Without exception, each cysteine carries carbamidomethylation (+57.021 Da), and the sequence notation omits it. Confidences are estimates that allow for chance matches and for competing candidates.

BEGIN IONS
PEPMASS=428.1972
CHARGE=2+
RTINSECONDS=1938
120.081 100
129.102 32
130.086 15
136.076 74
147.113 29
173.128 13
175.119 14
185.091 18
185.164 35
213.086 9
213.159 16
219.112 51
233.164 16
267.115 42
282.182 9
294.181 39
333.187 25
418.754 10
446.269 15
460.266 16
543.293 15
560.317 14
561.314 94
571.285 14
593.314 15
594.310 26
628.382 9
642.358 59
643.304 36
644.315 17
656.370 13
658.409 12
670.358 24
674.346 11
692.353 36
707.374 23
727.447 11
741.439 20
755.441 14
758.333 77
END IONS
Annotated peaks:
147.113 y1 +K
294.181 y2 +F
643.304 y5 +GYE
758.333 y6 +D
213.086 b2 +PD
129.102 y1-H2O
130.086 y1-NH3
185.091 a2
120.081 immonium F
136.076 immonium Y
Candidates, best first:
#1 PDGYEFK (0.90)
PTMs: none; Molecular formula: C40H54N8O13; Calculated monoisotopic mass: 854.3810 Da; Source protein: Galectin-1 (LGALS1, P09382); Protein's organism: Homo sapiens; Precursor neutral mass: 854.380 Da; Cleavage: one end was not made by the enzyme; Residues the ladder does not order: G3-E5

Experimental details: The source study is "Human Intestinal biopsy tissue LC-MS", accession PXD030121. Sample organism: Homo sapiens. Conditions of this sample: material: colon biopsy tissue; clinical group: severe ulcerative colitis; treatment: none (no infliximab history). Proteolysis: trypsin. Acquisition: HCD on Orbitrap Exploris 480.